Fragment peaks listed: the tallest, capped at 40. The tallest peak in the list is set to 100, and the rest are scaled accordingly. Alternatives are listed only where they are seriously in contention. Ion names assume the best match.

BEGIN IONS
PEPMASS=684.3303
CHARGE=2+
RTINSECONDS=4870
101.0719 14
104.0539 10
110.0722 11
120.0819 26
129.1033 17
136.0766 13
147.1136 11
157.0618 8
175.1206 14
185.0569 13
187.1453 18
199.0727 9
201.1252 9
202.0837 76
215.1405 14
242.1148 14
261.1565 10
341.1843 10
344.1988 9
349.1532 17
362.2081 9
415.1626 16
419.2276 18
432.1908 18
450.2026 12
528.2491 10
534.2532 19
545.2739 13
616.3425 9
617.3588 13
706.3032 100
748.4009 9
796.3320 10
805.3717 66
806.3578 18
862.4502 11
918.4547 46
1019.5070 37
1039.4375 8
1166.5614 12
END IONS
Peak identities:
706.3032	y7
202.0837	b2
805.3717	y8
918.4547	y9
1019.5070	y10
120.0819	Imm-F
534.2532	y5
419.2276	y4
187.1453	int TL-CO
432.1908	b4-H2O
349.1532	b3
129.1033	y1-H2O
215.1405	int TL
545.2739	b5-H2O
185.0569	b2-NH3
1166.5614	y11
450.2026	b4
147.1136	y1
261.1565	y2
344.1988	y3-H2O
362.2081	y3
Assignment: SNFTLVGDDGTNK
Posterior probability: 99%
PTMs: none | Error: +7.0 ppm | Share of listed intensity explained: 72% | Backbone bonds with an ion: 10 of 12 | Protein: PAT complex subunit CCDC47 (CCDC47, Q96A33) | Measured neutral mass: 1366.646 Da

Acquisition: The sample was sourced from Homo sapiens. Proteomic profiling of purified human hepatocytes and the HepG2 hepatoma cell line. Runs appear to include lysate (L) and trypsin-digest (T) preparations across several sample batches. Sample details: method: Q Exactive, LC-MS/MS. Method used for fragmentation: HCD.